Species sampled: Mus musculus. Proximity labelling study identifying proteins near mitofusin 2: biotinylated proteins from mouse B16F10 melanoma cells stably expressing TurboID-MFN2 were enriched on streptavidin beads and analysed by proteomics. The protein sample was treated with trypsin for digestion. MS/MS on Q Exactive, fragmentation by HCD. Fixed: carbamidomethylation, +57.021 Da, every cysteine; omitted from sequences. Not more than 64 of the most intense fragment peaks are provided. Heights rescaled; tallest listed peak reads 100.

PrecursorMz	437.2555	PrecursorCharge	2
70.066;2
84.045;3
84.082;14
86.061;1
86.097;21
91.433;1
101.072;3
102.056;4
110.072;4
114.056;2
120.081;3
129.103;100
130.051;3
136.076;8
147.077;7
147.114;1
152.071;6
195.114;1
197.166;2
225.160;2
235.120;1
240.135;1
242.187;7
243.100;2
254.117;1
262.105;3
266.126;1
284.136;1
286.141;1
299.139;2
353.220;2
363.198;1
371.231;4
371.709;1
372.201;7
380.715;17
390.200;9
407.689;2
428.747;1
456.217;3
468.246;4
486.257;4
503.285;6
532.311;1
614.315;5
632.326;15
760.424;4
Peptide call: unknown
Precursor neutral mass: 872.496 Da